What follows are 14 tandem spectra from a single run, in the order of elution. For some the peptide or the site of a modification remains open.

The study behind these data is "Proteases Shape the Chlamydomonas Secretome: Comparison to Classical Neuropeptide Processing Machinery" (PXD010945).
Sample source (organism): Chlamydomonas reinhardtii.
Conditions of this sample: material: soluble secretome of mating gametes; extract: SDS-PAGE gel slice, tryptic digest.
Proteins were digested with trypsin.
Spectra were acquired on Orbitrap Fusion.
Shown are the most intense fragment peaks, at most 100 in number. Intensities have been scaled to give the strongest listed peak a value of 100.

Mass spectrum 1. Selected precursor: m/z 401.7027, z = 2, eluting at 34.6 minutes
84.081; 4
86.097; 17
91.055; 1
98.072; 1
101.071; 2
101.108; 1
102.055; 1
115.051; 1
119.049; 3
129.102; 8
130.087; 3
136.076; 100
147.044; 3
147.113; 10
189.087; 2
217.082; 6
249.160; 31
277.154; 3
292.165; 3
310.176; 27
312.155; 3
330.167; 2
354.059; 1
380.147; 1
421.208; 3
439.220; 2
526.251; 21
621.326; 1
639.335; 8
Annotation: nothing assigned
Putative peptide: unidentified
Measured neutral mass: 801.391 Da

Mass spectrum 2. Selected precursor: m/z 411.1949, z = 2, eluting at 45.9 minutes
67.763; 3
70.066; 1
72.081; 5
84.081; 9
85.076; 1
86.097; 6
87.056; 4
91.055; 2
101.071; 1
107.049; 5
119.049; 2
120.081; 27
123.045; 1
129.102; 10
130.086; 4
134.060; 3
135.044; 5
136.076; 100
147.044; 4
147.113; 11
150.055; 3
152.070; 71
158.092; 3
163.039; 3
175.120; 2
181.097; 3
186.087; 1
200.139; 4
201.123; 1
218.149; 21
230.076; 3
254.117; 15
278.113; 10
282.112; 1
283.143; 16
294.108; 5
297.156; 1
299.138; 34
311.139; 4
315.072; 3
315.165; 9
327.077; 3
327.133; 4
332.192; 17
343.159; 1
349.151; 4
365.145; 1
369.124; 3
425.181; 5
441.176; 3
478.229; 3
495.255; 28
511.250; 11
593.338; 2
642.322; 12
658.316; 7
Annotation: nothing assigned
Putative peptide: no peptide assigned
Measured neutral mass: 820.375 Da

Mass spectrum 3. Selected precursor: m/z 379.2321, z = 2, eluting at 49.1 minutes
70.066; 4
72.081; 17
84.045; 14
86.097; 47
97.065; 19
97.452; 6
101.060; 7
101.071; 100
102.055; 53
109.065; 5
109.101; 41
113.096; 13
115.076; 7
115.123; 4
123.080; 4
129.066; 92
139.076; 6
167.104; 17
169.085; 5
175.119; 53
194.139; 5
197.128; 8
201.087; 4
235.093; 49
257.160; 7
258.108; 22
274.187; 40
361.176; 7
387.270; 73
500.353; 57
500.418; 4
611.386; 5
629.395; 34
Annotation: nothing assigned
Putative peptide: unassigned
Measured neutral mass: 756.450 Da

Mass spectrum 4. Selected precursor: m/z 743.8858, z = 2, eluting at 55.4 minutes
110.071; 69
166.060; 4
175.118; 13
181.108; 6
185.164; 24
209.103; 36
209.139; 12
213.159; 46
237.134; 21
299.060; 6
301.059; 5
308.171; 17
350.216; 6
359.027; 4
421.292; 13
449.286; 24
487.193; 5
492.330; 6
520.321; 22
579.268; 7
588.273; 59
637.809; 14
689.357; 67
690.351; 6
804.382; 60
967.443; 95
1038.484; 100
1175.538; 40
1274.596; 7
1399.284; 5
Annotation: nothing assigned
Putative peptide: unassigned
Measured neutral mass: 1485.757 Da

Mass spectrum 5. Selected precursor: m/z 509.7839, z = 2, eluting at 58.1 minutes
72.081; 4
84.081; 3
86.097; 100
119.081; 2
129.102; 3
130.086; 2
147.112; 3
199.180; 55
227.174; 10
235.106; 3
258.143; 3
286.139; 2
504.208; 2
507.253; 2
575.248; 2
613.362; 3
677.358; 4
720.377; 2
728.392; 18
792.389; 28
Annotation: nothing assigned
Putative peptide: no peptide assigned
Measured neutral mass: 1017.553 Da

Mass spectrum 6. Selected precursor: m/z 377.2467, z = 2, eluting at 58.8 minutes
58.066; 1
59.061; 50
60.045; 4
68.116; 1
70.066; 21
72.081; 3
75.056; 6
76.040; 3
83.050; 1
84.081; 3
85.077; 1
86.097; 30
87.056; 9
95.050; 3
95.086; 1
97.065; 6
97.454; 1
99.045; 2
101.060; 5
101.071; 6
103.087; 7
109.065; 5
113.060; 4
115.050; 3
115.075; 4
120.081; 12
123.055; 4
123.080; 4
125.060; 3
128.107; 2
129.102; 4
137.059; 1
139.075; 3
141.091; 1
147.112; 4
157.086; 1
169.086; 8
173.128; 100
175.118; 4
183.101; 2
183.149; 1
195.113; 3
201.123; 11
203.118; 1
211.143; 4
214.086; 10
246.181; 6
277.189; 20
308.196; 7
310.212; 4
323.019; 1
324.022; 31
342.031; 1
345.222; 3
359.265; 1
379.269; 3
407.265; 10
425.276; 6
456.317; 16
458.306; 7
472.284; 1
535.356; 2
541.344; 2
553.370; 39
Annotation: nothing assigned
Putative peptide: not identified
Measured neutral mass: 752.479 Da

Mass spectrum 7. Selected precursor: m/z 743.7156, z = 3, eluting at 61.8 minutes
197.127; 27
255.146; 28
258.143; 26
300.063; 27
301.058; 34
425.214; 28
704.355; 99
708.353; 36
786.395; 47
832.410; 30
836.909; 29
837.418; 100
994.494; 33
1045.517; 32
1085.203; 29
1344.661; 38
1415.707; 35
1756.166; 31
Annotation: nothing assigned
Putative peptide: unknown
Measured neutral mass: 2228.125 Da

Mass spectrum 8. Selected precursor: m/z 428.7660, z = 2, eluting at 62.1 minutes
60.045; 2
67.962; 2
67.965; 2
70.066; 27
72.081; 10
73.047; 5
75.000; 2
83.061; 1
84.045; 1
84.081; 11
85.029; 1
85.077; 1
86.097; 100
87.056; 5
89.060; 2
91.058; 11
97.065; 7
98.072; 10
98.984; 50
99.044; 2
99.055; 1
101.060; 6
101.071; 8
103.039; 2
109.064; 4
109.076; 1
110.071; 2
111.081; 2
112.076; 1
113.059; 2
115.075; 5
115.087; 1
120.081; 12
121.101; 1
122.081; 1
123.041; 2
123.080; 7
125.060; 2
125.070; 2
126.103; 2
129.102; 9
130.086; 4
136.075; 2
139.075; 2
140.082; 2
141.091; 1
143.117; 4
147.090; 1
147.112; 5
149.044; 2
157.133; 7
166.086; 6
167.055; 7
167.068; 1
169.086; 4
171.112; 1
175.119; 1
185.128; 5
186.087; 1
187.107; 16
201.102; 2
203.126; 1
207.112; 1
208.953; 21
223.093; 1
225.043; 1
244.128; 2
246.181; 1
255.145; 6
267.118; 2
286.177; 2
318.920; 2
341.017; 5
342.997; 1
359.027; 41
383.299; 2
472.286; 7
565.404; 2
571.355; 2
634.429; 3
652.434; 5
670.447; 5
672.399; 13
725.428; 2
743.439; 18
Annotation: nothing assigned
Putative peptide: unassigned
Measured neutral mass: 855.517 Da

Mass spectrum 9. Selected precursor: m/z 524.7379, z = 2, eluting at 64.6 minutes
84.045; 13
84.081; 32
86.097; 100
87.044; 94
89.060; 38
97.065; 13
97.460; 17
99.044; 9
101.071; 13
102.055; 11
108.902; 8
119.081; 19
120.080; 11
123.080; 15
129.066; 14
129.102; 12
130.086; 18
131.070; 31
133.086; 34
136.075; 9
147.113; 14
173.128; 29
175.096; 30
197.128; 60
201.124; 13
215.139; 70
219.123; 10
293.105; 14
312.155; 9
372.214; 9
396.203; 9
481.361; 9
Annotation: nothing assigned
Putative peptide: no confident match
Measured neutral mass: 1047.461 Da

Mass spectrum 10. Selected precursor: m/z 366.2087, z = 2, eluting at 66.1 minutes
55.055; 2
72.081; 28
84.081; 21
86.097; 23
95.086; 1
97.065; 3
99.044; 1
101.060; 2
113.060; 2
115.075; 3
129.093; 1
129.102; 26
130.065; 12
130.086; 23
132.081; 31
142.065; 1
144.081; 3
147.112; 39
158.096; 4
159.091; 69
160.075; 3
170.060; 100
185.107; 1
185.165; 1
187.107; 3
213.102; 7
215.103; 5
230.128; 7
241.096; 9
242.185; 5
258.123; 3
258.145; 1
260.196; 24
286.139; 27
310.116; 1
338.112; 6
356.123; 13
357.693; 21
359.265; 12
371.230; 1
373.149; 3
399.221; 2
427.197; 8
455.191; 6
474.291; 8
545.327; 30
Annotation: nothing assigned
Putative peptide: unassigned
Measured neutral mass: 730.403 Da

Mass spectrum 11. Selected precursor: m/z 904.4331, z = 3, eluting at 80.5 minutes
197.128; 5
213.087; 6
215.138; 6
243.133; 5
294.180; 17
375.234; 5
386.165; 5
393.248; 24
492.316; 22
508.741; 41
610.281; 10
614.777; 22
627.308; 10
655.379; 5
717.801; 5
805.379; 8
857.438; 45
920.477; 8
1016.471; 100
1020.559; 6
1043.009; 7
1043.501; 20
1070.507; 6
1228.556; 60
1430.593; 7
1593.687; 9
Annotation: nothing assigned
Putative peptide: not identified
Measured neutral mass: 2710.277 Da

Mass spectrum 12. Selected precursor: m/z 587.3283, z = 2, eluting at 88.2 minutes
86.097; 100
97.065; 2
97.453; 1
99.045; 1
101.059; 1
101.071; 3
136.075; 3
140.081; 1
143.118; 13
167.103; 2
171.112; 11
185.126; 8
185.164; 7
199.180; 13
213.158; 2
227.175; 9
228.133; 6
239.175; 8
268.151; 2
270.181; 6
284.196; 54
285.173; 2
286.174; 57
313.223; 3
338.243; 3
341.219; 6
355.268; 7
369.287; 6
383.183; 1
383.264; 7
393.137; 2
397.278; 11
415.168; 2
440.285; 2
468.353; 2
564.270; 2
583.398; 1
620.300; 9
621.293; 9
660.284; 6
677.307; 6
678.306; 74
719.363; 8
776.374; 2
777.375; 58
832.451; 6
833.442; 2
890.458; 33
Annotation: nothing assigned
Putative peptide: no peptide assigned
Measured neutral mass: 1172.642 Da

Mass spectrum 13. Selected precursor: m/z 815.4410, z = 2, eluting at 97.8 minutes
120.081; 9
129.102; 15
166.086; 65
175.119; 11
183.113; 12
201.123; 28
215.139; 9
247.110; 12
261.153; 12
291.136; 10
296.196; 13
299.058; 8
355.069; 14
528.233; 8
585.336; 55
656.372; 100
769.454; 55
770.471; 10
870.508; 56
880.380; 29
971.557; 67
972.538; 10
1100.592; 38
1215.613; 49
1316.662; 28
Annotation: nothing assigned
Putative peptide: no peptide assigned
Measured neutral mass: 1628.867 Da

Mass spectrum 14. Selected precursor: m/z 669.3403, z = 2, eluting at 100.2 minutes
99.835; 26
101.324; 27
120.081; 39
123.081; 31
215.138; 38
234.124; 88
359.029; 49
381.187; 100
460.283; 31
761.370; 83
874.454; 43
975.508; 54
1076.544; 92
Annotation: 460.283 y4, 761.370 y7, 381.187 y7^2+, 874.454 y8, 975.508 y9, 1076.544 y10, 234.124 a2, 215.138 internal TL, 120.081 immonium F
Putative peptide: NFTTLADDLTAR
Confidence: strong
Modifications: none; Explained intensity: 81%; Measured neutral mass: 1336.666 Da; Residues whose order the peaks leave open: N1-F2, A6-D8, L9-R12